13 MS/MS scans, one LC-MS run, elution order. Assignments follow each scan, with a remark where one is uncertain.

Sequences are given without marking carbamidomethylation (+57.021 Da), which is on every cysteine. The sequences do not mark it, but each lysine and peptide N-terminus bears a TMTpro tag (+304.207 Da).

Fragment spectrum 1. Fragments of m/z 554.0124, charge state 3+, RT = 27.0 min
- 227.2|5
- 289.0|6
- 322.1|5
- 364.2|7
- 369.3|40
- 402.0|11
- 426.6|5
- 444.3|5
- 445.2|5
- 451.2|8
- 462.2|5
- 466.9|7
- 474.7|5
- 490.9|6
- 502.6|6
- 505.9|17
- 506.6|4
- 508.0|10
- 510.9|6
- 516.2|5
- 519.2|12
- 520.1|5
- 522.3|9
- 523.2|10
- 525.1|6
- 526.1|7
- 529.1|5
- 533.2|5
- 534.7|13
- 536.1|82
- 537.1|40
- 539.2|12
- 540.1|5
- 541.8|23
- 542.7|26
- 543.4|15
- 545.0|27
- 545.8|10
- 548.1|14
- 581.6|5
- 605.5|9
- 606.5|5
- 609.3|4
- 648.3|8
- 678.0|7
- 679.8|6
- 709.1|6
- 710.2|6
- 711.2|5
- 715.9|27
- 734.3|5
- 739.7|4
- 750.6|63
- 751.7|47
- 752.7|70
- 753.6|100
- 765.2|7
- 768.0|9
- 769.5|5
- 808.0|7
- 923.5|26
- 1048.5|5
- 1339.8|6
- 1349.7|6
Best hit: KEGGTQK
Posterior probability: 0.30
Observed mass: 1659.015 Da
Explained peaks:
- 227.2|5 "?"
- 289.0|6 "?"
- 322.1|5 "?"
- 364.2|7 "?"
- 369.3|40 "y4^2 or b1^2"
- 402.0|11 "?"
- 426.6|5 "?"
- 444.3|5 "?"
- 445.2|5 "?"
- 451.2|8 "y1"
- 462.2|5 "?"
- 466.9|7 "?"
- 474.7|5 "?"
- 490.9|6 "b4^2"
- 502.6|6 "?"
- 505.9|17 "?"
- 506.6|4 "?"
- 508.0|10 "?"
- 510.9|6 "?"
- 516.2|5 "?"
- 519.2|12 "?"
- 520.1|5 "?"
- 522.3|9 "?"
- 523.2|10 "?"
- 525.1|6 "?"
- 526.1|7 "?"
- 529.1|5 "?"
- 533.2|5 "?"
- 534.7|13 "?"
- 536.1|82 "?"
- 537.1|40 "?"
- 539.2|12 "?"
- 540.1|5 "?"
- 541.8|23 "b5^2"
- 542.7|26 "?"
- 543.4|15 "?"
- 545.0|27 "?"
- 545.8|10 "?"
- 548.1|14 "precursor-H2O^3"
- 581.6|5 "?"
- 605.5|9 "b6^2"
- 606.5|5 "?"
- 609.3|4 "?"
- 648.3|8 "?"
- 678.0|7 "?"
- 679.8|6 "?"
- 709.1|6 "?"
- 710.2|6 "?"
- 711.2|5 "?"
- 715.9|27 "?"
- 734.3|5 "?"
- 739.7|4 "?"
- 750.6|63 "?"
- 751.7|47 "?"
- 752.7|70 "?"
- 753.6|100 "?"
- 765.2|7 "?"
- 768.0|9 "?"
- 769.5|5 "?"
- 808.0|7 "?"
- 923.5|26 "y6 or b3"
- 1048.5|5 "?"
- 1339.8|6 "?"
- 1349.7|6 "?"

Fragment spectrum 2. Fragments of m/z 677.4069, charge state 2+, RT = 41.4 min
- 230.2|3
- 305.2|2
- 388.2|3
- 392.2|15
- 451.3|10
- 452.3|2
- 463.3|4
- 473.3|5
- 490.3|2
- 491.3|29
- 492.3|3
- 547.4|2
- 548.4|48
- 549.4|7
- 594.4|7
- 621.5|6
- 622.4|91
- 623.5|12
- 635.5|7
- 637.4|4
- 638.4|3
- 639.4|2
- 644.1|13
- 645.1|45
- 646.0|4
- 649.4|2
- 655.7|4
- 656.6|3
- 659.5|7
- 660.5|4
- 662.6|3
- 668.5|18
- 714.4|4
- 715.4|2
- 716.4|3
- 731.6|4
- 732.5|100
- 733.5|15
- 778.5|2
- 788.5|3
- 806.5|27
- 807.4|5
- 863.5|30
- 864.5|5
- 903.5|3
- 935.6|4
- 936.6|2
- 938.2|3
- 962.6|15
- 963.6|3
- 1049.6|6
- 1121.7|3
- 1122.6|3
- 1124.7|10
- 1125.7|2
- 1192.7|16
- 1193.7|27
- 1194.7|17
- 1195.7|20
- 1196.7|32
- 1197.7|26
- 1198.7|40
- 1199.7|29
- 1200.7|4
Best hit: SVMSPPK
Posterior probability: 0.45
Observed mass: 1352.799 Da
Explained peaks:
- 230.2|3 "?"
- 305.2|2 "?"
- 388.2|3 "?"
- 392.2|15 "b1"
- 451.3|10 "y1"
- 452.3|2 "y1 iso1"
- 463.3|4 "a2"
- 473.3|5 "b2-H2O"
- 490.3|2 "?"
- 491.3|29 "b2"
- 492.3|3 "b2 iso1"
- 547.4|2 "?"
- 548.4|48 "y2"
- 549.4|7 "y2 iso1"
- 594.4|7 "a3"
- 621.5|6 "?"
- 622.4|91 "b3"
- 623.5|12 "b3 iso1"
- 635.5|7 "?"
- 637.4|4 "?"
- 638.4|3 "?"
- 639.4|2 "?"
- 644.1|13 "?"
- 645.1|45 "?"
- 646.0|4 "?"
- 649.4|2 "?"
- 655.7|4 "?"
- 656.6|3 "?"
- 659.5|7 "?"
- 660.5|4 "?"
- 662.6|3 "?"
- 668.5|18 "precursor-H2O^2"
- 714.4|4 "?"
- 715.4|2 "?"
- 716.4|3 "?"
- 731.6|4 "?"
- 732.5|100 "y4"
- 733.5|15 "y4 iso1"
- 778.5|2 "a5"
- 788.5|3 "b5-H2O"
- 806.5|27 "b5"
- 807.4|5 "b5 iso1"
- 863.5|30 "y5"
- 864.5|5 "y5 iso1"
- 903.5|3 "b6"
- 935.6|4 "?"
- 936.6|2 "?"
- 938.2|3 "?"
- 962.6|15 "y6"
- 963.6|3 "y6 iso1"
- 1049.6|6 "?"
- 1121.7|3 "?"
- 1122.6|3 "?"
- 1124.7|10 "?"
- 1125.7|2 "?"
- 1192.7|16 "?"
- 1193.7|27 "?"
- 1194.7|17 "?"
- 1195.7|20 "?"
- 1196.7|32 "?"
- 1197.7|26 "?"
- 1198.7|40 "?"
- 1199.7|29 "?"
- 1200.7|4 "?"

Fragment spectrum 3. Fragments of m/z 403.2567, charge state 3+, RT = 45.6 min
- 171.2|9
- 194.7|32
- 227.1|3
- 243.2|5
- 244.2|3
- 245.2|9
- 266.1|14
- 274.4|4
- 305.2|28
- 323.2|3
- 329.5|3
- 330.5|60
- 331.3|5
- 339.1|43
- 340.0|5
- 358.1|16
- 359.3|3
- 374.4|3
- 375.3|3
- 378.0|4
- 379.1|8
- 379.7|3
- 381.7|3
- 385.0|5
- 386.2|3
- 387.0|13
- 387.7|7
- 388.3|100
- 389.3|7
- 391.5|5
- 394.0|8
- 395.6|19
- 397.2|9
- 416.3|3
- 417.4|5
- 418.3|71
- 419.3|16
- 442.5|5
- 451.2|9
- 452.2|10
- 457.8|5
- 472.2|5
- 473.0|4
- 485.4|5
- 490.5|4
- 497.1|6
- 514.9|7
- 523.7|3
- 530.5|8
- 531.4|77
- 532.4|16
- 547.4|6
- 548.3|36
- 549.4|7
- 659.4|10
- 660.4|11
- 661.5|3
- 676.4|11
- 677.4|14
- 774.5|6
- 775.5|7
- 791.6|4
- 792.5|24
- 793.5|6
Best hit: no reliable match
Observed mass: 1206.748 Da

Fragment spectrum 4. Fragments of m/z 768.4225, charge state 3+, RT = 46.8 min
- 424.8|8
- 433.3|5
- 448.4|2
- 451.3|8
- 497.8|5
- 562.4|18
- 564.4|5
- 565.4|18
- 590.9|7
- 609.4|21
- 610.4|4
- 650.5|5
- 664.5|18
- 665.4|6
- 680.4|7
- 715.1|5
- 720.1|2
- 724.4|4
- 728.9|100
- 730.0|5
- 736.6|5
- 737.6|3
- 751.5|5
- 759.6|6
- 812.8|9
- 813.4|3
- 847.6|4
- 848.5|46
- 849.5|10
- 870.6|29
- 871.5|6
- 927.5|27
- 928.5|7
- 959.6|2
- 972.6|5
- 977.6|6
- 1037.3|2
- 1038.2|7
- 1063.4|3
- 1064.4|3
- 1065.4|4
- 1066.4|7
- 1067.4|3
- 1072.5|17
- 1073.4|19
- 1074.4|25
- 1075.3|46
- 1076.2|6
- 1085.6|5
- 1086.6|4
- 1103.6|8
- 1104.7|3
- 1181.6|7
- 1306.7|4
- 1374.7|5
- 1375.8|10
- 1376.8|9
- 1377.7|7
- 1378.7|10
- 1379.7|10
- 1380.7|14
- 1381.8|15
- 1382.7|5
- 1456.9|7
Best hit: TISLENCGFEGGGLLK
Posterior probability: 0.75
Observed mass: 2302.246 Da
Explained peaks:
- 424.8|8 "?"
- 433.3|5 "y1-H2O"
- 448.4|2 "?"
- 451.3|8 "y1"
- 497.8|5 "?"
- 562.4|18 "?"
- 564.4|5 "y2"
- 565.4|18 "?"
- 590.9|7 "?"
- 609.4|21 "?"
- 610.4|4 "?"
- 650.5|5 "?"
- 664.5|18 "?"
- 665.4|6 "?"
- 680.4|7 "?"
- 715.1|5 "?"
- 720.1|2 "?"
- 724.4|4 "?"
- 728.9|100 "?"
- 730.0|5 "?"
- 736.6|5 "?"
- 737.6|3 "?"
- 751.5|5 "?"
- 759.6|6 "?"
- 812.8|9 "?"
- 813.4|3 "?"
- 847.6|4 "?"
- 848.5|46 "y6 or b5"
- 849.5|10 "?"
- 870.6|29 "b14^2"
- 871.5|6 "?"
- 927.5|27 "?"
- 928.5|7 "?"
- 959.6|2 "y7-H2O"
- 972.6|5 "?"
- 977.6|6 "y7"
- 1037.3|2 "?"
- 1038.2|7 "?"
- 1063.4|3 "?"
- 1064.4|3 "?"
- 1065.4|4 "?"
- 1066.4|7 "?"
- 1067.4|3 "?"
- 1072.5|17 "?"
- 1073.4|19 "?"
- 1074.4|25 "?"
- 1075.3|46 "?"
- 1076.2|6 "?"
- 1085.6|5 "?"
- 1086.6|4 "?"
- 1103.6|8 "?"
- 1104.7|3 "?"
- 1181.6|7 "y9"
- 1306.7|4 "?"
- 1374.7|5 "?"
- 1375.8|10 "?"
- 1376.8|9 "?"
- 1377.7|7 "?"
- 1378.7|10 "?"
- 1379.7|10 "?"
- 1380.7|14 "?"
- 1381.8|15 "?"
- 1382.7|5 "?"
- 1456.9|7 "?"

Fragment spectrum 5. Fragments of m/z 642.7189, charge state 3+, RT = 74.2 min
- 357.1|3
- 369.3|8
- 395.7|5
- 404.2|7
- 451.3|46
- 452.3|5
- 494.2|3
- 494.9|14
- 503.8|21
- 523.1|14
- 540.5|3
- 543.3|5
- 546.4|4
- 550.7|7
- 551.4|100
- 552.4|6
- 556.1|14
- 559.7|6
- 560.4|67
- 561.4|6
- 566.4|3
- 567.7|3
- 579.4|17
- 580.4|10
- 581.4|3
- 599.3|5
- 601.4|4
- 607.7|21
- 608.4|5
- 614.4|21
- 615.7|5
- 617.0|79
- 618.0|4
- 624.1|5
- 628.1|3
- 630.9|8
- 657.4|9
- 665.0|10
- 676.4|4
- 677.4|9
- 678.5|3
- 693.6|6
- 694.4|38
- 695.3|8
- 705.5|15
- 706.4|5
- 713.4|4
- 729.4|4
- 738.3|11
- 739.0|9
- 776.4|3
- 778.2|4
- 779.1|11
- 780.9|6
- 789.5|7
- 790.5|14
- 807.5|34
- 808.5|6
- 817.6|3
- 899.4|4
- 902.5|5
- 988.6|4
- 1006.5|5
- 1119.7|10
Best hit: RRLM(+15.99)ELLNEK
Posterior probability: 0.75
Observed mass: 1925.135 Da
Explained peaks:
- 357.1|3 "?"
- 369.3|8 "?"
- 395.7|5 "?"
- 404.2|7 "y4^2"
- 451.3|46 "y1"
- 452.3|5 "y1 iso1"
- 494.2|3 "?"
- 494.9|14 "b5-H2O^2"
- 503.8|21 "b5^2"
- 523.1|14 "?"
- 540.5|3 "?"
- 543.3|5 "?"
- 546.4|4 "?"
- 550.7|7 "?"
- 551.4|100 "b6-H2O^2"
- 552.4|6 "?"
- 556.1|14 "?"
- 559.7|6 "?"
- 560.4|67 "b6^2"
- 561.4|6 "?"
- 566.4|3 "?"
- 567.7|3 "?"
- 579.4|17 "?"
- 580.4|10 "y2"
- 581.4|3 "y2 iso1"
- 599.3|5 "?"
- 601.4|4 "?"
- 607.7|21 "?"
- 608.4|5 "?"
- 614.4|21 "?"
- 615.7|5 "?"
- 617.0|79 "b7^2"
- 618.0|4 "?"
- 624.1|5 "?"
- 628.1|3 "?"
- 630.9|8 "?"
- 657.4|9 "?"
- 665.0|10 "b8-H2O^2"
- 676.4|4 "y3-H2O"
- 677.4|9 "y3-NH3"
- 678.5|3 "y3-NH3 iso1"
- 693.6|6 "?"
- 694.4|38 "y3"
- 695.3|8 "y3 iso1"
- 705.5|15 "?"
- 706.4|5 "?"
- 713.4|4 "b3-NH3"
- 729.4|4 "?"
- 738.3|11 "b9^2"
- 739.0|9 "?"
- 776.4|3 "?"
- 778.2|4 "?"
- 779.1|11 "?"
- 780.9|6 "?"
- 789.5|7 "y4-H2O"
- 790.5|14 "y4-NH3"
- 807.5|34 "y4"
- 808.5|6 "y4 iso1"
- 817.6|3 "?"
- 899.4|4 "?"
- 902.5|5 "y5-H2O"
- 988.6|4 "b5-H2O"
- 1006.5|5 "b5"
- 1119.7|10 "b6"

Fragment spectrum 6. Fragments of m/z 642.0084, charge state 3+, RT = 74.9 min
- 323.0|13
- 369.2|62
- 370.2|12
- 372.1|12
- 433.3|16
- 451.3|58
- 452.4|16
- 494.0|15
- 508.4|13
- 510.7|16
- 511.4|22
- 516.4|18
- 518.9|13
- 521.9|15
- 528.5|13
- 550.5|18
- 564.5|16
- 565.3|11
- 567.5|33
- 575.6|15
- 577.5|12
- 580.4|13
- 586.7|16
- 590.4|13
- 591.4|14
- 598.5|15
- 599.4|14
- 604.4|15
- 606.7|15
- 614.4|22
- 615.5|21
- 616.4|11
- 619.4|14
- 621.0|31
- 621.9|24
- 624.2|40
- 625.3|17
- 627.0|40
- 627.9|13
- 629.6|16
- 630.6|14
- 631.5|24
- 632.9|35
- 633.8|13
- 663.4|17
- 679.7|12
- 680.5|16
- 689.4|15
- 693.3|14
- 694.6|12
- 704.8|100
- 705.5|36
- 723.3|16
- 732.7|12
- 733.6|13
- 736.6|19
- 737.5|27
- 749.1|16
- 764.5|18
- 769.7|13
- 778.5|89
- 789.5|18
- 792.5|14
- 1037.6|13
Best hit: QPNVQDFQFFPPR
Posterior probability: 0.65
Observed mass: 1923.003 Da
Explained peaks:
- 323.0|13 "?"
- 369.2|62 "y3"
- 370.2|12 "y3 iso1"
- 372.1|12 "?"
- 433.3|16 "b1"
- 451.3|58 "?"
- 452.4|16 "?"
- 494.0|15 "b6^2"
- 508.4|13 "?"
- 510.7|16 "?"
- 511.4|22 "?"
- 516.4|18 "y4"
- 518.9|13 "?"
- 521.9|15 "?"
- 528.5|13 "?"
- 550.5|18 "?"
- 564.5|16 "?"
- 565.3|11 "?"
- 567.5|33 "b7^2"
- 575.6|15 "?"
- 577.5|12 "?"
- 580.4|13 "?"
- 586.7|16 "?"
- 590.4|13 "?"
- 591.4|14 "y9^2"
- 598.5|15 "?"
- 599.4|14 "?"
- 604.4|15 "?"
- 606.7|15 "?"
- 614.4|22 "?"
- 615.5|21 "?"
- 616.4|11 "?"
- 619.4|14 "?"
- 621.0|31 "?"
- 621.9|24 "?"
- 624.2|40 "?"
- 625.3|17 "?"
- 627.0|40 "?"
- 627.9|13 "?"
- 629.6|16 "?"
- 630.6|14 "?"
- 631.5|24 "b8^2"
- 632.9|35 "?"
- 633.8|13 "?"
- 663.4|17 "y5"
- 679.7|12 "?"
- 680.5|16 "?"
- 689.4|15 "?"
- 693.3|14 "?"
- 694.6|12 "?"
- 704.8|100 "b9^2"
- 705.5|36 "?"
- 723.3|16 "?"
- 732.7|12 "?"
- 733.6|13 "?"
- 736.6|19 "?"
- 737.5|27 "?"
- 749.1|16 "?"
- 764.5|18 "?"
- 769.7|13 "?"
- 778.5|89 "b10^2"
- 789.5|18 "?"
- 792.5|14 "?"
- 1037.6|13 "?"

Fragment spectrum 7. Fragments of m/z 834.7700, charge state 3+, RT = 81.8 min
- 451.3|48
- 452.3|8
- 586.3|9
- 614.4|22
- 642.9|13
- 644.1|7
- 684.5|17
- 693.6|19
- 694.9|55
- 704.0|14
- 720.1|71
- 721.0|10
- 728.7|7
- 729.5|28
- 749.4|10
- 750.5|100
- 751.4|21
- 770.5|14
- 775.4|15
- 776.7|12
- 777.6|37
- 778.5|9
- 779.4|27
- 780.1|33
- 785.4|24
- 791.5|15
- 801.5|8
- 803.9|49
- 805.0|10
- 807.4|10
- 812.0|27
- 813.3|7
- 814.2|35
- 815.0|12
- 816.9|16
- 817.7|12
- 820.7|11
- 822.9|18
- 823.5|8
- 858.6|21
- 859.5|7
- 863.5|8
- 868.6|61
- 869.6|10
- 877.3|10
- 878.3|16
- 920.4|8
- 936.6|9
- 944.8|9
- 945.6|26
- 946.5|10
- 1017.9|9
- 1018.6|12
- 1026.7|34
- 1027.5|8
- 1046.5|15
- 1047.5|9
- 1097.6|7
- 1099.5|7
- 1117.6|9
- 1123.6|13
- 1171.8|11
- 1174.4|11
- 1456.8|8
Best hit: MATYLTGELTATSEDYK
Posterior probability: 0.99
Taxon: Homo sapiens | Observed mass: 2501.288 Da
Explained peaks:
- 451.3|48 "y1"
- 452.3|8 "y1 iso1"
- 586.3|9 "b8^2"
- 614.4|22 "y2"
- 642.9|13 "b9^2"
- 644.1|7 "?"
- 684.5|17 "b10-H2O^2"
- 693.6|19 "b10^2"
- 694.9|55 "?"
- 704.0|14 "?"
- 720.1|71 "b11-H2O^2"
- 721.0|10 "?"
- 728.7|7 "?"
- 729.5|28 "y3"
- 749.4|10 "?"
- 750.5|100 "y11-H2O^2"
- 751.4|21 "?"
- 770.5|14 "b12-H2O^2"
- 775.4|15 "?"
- 776.7|12 "?"
- 777.6|37 "?"
- 778.5|9 "?"
- 779.4|27 "b12^2"
- 780.1|33 "?"
- 785.4|24 "?"
- 791.5|15 "?"
- 801.5|8 "?"
- 803.9|49 "?"
- 805.0|10 "?"
- 807.4|10 "?"
- 812.0|27 "?"
- 813.3|7 "?"
- 814.2|35 "b13-H2O^2"
- 815.0|12 "?"
- 816.9|16 "?"
- 817.7|12 "?"
- 820.7|11 "?"
- 822.9|18 "b13^2"
- 823.5|8 "?"
- 858.6|21 "y4"
- 859.5|7 "y4 iso1"
- 863.5|8 "?"
- 868.6|61 "?"
- 869.6|10 "?"
- 877.3|10 "?"
- 878.3|16 "?"
- 920.4|8 "?"
- 936.6|9 "?"
- 944.8|9 "?"
- 945.6|26 "y5"
- 946.5|10 "y5 iso1"
- 1017.9|9 "?"
- 1018.6|12 "?"
- 1026.7|34 "b16^2"
- 1027.5|8 "?"
- 1046.5|15 "y6"
- 1047.5|9 "y6 iso1"
- 1097.6|7 "?"
- 1099.5|7 "y7-H2O"
- 1117.6|9 "y7"
- 1123.6|13 "?"
- 1171.8|11 "b8"
- 1174.4|11 "?"
- 1456.8|8 "b11"

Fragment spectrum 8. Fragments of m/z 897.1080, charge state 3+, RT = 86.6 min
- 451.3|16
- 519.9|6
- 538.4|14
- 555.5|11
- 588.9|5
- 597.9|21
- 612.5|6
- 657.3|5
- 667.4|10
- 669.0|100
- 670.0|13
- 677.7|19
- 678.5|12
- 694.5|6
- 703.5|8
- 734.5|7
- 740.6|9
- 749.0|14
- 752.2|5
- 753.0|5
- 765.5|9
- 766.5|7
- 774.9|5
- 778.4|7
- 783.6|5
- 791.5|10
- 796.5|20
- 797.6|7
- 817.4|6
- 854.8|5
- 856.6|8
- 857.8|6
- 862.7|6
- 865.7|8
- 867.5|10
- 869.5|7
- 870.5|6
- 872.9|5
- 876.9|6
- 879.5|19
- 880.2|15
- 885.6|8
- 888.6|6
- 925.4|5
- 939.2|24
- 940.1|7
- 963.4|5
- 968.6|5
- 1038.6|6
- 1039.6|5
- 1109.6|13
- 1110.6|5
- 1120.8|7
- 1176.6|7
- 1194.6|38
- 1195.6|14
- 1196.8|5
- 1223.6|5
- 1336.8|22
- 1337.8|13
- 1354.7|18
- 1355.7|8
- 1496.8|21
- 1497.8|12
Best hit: not identified
Observed mass: 2688.302 Da

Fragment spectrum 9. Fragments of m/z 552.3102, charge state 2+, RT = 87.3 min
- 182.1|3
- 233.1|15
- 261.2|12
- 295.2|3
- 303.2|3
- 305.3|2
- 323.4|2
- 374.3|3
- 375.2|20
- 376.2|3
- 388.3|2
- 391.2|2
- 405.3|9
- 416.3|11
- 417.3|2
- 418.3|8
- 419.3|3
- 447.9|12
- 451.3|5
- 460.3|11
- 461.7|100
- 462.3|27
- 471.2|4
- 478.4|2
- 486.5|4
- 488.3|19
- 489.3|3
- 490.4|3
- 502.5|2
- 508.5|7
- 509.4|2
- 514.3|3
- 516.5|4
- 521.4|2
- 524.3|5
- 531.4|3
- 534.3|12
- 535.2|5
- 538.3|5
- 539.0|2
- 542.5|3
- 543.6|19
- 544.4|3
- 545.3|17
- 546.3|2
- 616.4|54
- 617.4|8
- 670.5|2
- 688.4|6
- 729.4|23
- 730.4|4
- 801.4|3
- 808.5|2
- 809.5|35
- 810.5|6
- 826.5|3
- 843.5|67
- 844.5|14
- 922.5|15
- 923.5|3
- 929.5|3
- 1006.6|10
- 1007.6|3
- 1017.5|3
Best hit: IHSAESR
Posterior probability: 0.40
Also possible: APSQSGPR, 0.10
Another sequence also explains some of the peaks.
Observed mass: 1102.606 Da
Explained peaks for the leading candidate:
- 182.1|3 "?"
- 233.1|15 "?"
- 261.2|12 "?"
- 295.2|3 "?"
- 303.2|3 "?"
- 305.3|2 "?"
- 323.4|2 "?"
- 374.3|3 "?"
- 375.2|20 "?"
- 376.2|3 "?"
- 388.3|2 "?"
- 391.2|2 "y3"
- 405.3|9 "?"
- 416.3|11 "?"
- 417.3|2 "?"
- 418.3|8 "b1"
- 419.3|3 "b1 iso1"
- 447.9|12 "?"
- 451.3|5 "?"
- 460.3|11 "?"
- 461.7|100 "?"
- 462.3|27 "y4"
- 471.2|4 "?"
- 478.4|2 "?"
- 486.5|4 "?"
- 488.3|19 "?"
- 489.3|3 "?"
- 490.4|3 "?"
- 502.5|2 "?"
- 508.5|7 "?"
- 509.4|2 "?"
- 514.3|3 "?"
- 516.5|4 "?"
- 521.4|2 "?"
- 524.3|5 "?"
- 531.4|3 "y5-H2O"
- 534.3|12 "?"
- 535.2|5 "?"
- 538.3|5 "?"
- 539.0|2 "?"
- 542.5|3 "?"
- 543.6|19 "precursor-H2O^2"
- 544.4|3 "?"
- 545.3|17 "?"
- 546.3|2 "?"
- 616.4|54 "?"
- 617.4|8 "?"
- 670.5|2 "?"
- 688.4|6 "?"
- 729.4|23 "?"
- 730.4|4 "?"
- 801.4|3 "?"
- 808.5|2 "?"
- 809.5|35 "?"
- 810.5|6 "?"
- 826.5|3 "?"
- 843.5|67 "?"
- 844.5|14 "?"
- 922.5|15 "?"
- 923.5|3 "?"
- 929.5|3 "b6"
- 1006.6|10 "?"
- 1007.6|3 "?"
- 1017.5|3 "?"

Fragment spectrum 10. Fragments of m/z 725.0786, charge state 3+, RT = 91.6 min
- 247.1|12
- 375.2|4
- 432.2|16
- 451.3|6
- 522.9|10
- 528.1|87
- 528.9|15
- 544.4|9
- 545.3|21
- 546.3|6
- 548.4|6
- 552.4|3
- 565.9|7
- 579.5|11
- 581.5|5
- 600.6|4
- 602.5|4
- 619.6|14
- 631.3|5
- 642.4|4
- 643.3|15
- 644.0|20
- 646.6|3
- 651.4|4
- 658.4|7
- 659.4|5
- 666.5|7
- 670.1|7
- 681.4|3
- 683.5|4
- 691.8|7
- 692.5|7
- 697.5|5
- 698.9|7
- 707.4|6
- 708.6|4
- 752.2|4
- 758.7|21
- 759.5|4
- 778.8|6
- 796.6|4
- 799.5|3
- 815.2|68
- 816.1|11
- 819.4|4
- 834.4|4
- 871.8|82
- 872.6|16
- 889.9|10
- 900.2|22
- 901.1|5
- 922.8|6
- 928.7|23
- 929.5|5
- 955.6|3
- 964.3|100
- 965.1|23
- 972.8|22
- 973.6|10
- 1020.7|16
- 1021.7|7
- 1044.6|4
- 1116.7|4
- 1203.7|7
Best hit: none found
Observed mass: 2172.214 Da

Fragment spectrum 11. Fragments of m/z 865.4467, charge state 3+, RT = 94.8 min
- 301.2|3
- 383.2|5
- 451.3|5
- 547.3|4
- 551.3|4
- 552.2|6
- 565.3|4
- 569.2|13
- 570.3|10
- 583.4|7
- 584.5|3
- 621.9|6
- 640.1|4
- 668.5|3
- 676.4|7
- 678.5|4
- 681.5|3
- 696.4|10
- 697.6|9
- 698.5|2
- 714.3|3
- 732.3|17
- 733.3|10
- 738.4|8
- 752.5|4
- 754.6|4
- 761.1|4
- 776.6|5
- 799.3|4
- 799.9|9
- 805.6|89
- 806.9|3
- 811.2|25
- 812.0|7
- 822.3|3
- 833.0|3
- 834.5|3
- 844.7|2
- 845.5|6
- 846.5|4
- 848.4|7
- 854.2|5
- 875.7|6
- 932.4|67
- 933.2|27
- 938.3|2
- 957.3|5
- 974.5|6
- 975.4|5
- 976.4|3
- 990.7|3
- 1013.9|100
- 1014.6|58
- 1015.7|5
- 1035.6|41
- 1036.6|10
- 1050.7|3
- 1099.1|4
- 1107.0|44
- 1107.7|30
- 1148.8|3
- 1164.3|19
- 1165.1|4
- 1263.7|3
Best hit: unknown
Observed mass: 2593.318 Da

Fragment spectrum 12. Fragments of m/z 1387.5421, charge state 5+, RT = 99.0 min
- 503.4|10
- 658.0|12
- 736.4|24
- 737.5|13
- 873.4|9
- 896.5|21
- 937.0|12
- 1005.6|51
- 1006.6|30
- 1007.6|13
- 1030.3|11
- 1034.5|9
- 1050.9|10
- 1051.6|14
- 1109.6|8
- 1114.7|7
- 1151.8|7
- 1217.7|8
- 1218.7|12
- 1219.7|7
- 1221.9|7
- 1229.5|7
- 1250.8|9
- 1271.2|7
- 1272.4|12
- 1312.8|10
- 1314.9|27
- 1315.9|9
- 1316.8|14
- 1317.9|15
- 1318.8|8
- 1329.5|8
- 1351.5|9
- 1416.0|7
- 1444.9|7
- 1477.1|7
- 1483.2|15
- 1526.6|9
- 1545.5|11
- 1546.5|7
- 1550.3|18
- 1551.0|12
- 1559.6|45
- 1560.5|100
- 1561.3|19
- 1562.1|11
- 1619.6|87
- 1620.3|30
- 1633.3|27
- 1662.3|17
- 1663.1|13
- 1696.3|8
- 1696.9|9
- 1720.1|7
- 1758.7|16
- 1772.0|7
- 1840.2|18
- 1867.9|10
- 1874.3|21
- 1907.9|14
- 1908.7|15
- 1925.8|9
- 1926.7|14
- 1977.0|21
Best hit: unknown
Observed mass: 6932.674 Da

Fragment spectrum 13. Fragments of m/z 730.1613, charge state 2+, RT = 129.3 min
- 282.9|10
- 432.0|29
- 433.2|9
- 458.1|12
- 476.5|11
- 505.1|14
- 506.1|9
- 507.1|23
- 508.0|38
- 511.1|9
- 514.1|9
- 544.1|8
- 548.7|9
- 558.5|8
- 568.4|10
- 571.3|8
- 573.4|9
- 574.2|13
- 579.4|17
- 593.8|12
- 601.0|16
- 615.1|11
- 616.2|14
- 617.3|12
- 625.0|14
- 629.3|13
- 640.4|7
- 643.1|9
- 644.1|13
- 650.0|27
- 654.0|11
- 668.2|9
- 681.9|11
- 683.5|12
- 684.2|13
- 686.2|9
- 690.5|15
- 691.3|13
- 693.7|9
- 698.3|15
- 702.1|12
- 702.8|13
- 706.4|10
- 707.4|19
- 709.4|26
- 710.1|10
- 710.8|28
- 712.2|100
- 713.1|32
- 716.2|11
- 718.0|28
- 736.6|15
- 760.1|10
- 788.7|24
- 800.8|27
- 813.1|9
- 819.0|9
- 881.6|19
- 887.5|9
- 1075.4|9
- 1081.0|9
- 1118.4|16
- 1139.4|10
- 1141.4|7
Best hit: unassigned
Observed mass: 1458.308 Da

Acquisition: Species: Homo sapiens. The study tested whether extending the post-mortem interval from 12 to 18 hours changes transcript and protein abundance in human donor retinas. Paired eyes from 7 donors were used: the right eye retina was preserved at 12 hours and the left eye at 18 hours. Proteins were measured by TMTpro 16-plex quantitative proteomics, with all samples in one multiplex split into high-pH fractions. The enzyme used for digestion was trypsin. Instrument: Orbitrap Eclipse; fragmentation: CID. Fragment masses are of low resolution, good to about 0.5 m/z.